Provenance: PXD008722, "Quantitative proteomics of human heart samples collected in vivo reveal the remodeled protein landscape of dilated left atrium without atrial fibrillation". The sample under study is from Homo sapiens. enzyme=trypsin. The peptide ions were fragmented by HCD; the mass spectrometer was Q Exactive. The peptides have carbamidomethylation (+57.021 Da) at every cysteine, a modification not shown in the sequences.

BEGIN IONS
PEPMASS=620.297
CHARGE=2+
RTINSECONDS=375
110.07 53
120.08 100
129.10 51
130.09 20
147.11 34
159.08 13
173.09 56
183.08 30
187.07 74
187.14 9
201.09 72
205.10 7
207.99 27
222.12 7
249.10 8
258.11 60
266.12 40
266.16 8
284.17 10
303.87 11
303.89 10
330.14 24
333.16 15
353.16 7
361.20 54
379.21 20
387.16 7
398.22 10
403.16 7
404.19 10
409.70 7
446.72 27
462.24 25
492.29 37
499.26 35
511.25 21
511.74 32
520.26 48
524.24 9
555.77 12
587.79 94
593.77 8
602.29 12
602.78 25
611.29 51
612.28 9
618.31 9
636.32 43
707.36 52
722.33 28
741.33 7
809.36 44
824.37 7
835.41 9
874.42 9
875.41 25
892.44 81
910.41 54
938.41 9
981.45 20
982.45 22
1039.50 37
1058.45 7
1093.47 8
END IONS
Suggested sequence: EAFGQAHTNHK
Certainty: 99%
Calculated mass: 1238.5792 Da | Intensity explained: 59% | Protein match: Protein bicaudal D homolog 2 (BICD2, Q8TD16)
Annotation:
y1+: 147.11
y2+: 284.17
y3+: 398.22
y4+: 499.26
y5+: 636.32
y6+: 707.36
y7+: 835.41
y8+: 892.44
y8++: 446.72
y9+: 1039.50
y9++: 520.26
y10++: 555.77
b2+: 201.09
b7+: 741.33
b10+: 1093.47
y1-H2O+: 129.10
y1-NH3+: 130.09
y2-H2O+: 266.16
y5-H2O+: 618.31
y7-NH3++: 409.70
y8-H2O+: 874.42
y8-NH3+: 875.41
y9-H2O++: 511.25
y9-NH3++: 511.74
b2-H2O+: 183.08
b3-H2O+: 330.14
b4-H2O+: 387.16
b8-H2O+: 824.37
b9-H2O+: 938.41
a2+: 173.09
p-H2O++: 611.29
internal FG: 205.10
internal FGQ: 333.16
internal HTN: 353.16
internal AFGQ: 404.19
immonium H: 110.07
immonium F: 120.08